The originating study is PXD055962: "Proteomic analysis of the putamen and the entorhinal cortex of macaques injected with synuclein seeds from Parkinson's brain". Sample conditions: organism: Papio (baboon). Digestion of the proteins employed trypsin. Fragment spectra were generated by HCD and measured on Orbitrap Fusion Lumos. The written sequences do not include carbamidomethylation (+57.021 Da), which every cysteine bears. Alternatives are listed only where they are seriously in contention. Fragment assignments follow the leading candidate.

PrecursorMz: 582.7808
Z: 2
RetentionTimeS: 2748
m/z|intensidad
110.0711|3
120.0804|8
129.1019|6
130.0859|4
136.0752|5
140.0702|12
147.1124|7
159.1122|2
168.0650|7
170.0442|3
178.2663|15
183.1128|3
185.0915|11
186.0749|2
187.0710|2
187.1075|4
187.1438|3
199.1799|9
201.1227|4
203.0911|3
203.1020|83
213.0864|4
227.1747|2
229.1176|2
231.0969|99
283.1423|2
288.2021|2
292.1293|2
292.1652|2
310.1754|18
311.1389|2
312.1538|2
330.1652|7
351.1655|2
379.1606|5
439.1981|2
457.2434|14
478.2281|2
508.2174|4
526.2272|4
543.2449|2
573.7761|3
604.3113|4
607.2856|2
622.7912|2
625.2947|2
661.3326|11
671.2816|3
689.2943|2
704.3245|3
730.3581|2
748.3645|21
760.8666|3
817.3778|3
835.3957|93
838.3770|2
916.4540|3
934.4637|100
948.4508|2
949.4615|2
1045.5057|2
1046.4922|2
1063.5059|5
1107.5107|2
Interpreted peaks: 147.11 -> y1 +K, 310.18 -> y2 +Y, 457.24 -> y3 +F, 604.31 -> y4 +F, 661.33 -> y5 +G, 748.36 -> y6 +S, 835.40 -> y7 +S, 934.46 -> y8 +V, 1063.51 -> y9 +E, 231.10 -> b2 +TE, 330.17 -> b3 +V, 129.10 -> y1-H2O, 130.09 -> y1-NH3, 292.17 -> y2-H2O, 730.36 -> y6-H2O, 817.38 -> y7-H2O, 916.45 -> y8-H2O, 1045.51 -> y9-H2O, 213.09 -> b2-H2O, 312.15 -> b3-H2O, 543.24 -> b6-H2O, 203.10 -> a2, 573.78 -> prec-H2O++, 159.11 -> internal-VS-CO, 187.11 -> internal-VS, 201.12 -> internal-EV-CO, 229.12 -> internal-EV, 283.14 -> internal-FY-CO, 292.13 -> internal-SGF, 311.14 -> internal-FY, 379.16 -> internal-SSGF, 439.20 -> internal-SGFF, 120.08 -> immonium F, 136.08 -> immonium Y
Candidate: TEVSSGFFYK - very strong, 99%
Modifications: none
Elemental formula: C55H77N11O17
Explained intensity: 82%
Bonds covered: 9 of 9
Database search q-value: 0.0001